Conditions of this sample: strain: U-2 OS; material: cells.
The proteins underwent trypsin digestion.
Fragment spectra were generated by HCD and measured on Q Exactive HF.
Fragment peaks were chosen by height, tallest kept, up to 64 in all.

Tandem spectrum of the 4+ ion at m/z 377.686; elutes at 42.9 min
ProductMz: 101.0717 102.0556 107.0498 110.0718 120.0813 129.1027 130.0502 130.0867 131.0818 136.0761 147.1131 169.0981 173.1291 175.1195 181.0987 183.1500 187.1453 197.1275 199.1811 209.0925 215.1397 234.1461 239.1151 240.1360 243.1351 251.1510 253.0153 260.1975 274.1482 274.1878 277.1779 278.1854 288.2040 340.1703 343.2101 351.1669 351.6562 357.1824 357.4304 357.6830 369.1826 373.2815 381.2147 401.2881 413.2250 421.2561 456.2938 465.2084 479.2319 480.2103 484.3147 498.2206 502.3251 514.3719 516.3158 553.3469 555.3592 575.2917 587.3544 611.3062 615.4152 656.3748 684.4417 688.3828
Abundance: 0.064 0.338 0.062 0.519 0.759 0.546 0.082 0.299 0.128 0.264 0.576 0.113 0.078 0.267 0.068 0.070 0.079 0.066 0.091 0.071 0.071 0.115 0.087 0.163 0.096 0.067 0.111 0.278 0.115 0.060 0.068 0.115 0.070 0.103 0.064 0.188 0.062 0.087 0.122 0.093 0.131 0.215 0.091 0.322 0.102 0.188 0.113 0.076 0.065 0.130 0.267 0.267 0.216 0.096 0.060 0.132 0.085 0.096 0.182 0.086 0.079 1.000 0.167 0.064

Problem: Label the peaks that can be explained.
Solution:
147.1131 y(1) +K
234.1461 y(2) +S
381.2147 y(3) +F
575.2917 y(5) +GH
688.3828 y(6) +L
413.2250 y(7)²⁺ +H
129.1027 y(1)-H2O
130.0867 y(1)-NH3
209.0925 b(2)-NH3
101.0717 a(1)
110.0718 imm(H)
120.0813 imm(F)
136.0761 imm(Y)

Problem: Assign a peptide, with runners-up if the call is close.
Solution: QPM(+15.99)FYHLGHFSK [0.99]